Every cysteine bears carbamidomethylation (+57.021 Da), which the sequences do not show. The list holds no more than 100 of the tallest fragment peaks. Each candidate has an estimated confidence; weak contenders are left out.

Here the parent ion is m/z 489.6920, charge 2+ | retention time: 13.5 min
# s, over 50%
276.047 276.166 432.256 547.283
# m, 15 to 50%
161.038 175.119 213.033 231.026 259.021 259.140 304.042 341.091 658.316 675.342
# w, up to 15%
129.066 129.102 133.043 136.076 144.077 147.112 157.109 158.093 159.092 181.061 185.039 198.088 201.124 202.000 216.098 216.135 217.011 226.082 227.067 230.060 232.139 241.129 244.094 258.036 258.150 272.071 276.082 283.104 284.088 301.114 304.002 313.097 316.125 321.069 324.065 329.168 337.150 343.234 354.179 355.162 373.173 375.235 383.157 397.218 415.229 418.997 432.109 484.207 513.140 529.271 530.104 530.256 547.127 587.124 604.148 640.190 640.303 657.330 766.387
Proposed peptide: CCQ[Ammonia-loss]DGVTR
ID confidence: good
Modified residues: ammonia loss on Q3 | Elemental formula: C36H59N13O15S2 | Error: -0.1 ppm | Intensity explained: 50% | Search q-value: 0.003 | Observed mass: 977.369 Da
Fragment assignments: 133.043: a1+, 157.109: y1-H2O+, 158.093: y1-NH3+, 175.119: y1+, 201.124: internal-VT, 227.067: internal-Q[Ammonia-loss]D, 259.140: y2-NH3+, 272.071: internal-CQ[Ammonia-loss], 276.166: y2+, 284.088: internal-Q[Ammonia-loss]DG, 321.069: b2+, 373.173: internal-DGVT, 375.235: y3+, 383.157: internal-Q[Ammonia-loss]DGV, 415.229: y4-NH3+, 432.256: y4+, 529.271: y5-H2O+, 530.104: b4-NH3+, 530.256: y5-NH3+, 547.127: b4+, 547.283: y5+, 587.124: b5-NH3+, 604.148: b5+, 640.303: y6-H2O+, 658.316: y6+

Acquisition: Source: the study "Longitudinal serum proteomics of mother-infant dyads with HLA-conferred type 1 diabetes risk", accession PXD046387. The sample originates from Homo sapiens. Serum proteomes were profiled longitudinally in mother-infant dyads with HLA-conferred type 1 diabetes susceptibility, where infants were weaned to extensively hydrolyzed or regular infant formula. Maternal samples were taken in pregnancy, at delivery and postpartum, and infant samples from cord blood onward, to study feeding effects, dyad correlations and perinatal and age-related changes. The sample: material: serum; clinical group: HLA-conferred type 1 diabetes risk. The sample was digested using trypsin. Spectra were acquired by HCD fragmentation; the instrument was Q Exactive HF.